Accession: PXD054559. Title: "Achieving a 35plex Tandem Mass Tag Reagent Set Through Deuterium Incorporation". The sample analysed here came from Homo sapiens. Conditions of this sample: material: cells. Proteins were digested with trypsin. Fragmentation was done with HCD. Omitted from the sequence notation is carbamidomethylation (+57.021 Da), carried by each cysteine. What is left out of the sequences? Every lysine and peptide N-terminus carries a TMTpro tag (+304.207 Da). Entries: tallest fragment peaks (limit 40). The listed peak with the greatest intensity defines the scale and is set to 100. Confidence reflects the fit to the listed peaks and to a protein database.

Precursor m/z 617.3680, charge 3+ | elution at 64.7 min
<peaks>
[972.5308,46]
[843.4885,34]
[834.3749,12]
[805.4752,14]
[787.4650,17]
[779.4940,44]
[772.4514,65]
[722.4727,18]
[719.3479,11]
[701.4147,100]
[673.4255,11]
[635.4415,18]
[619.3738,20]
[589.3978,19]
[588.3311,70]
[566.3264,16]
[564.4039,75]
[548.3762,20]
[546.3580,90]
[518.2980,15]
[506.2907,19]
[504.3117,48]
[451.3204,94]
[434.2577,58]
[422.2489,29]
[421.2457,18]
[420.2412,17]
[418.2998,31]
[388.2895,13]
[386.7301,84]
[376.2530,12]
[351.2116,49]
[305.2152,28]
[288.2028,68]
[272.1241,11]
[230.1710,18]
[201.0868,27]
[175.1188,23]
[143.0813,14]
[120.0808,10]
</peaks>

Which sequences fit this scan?
EPGLAAEVGSALK, probability 0.99

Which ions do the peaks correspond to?
int AA 143.0813
int AE 201.0868
int AAE 272.1241
cleaved tag 305.2152
b1 434.2577
y1 451.3204
y7++ 504.3117
y2 564.4039
b3 588.3311
y3 635.4415
b4 701.4147
y4 722.4727
b5 772.4514
y5 779.4940
b6 843.4885
b7 972.5308

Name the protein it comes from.
Paraneoplastic antigen-like protein 8A (PNMA8A, Q86V59), residues 199 to 211.

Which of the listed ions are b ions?
b1, b3, b4, b5, b6 and b7.

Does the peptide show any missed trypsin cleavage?
Missed sites: 0.

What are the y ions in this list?
y1, y2, y3, y4, y5 and y7.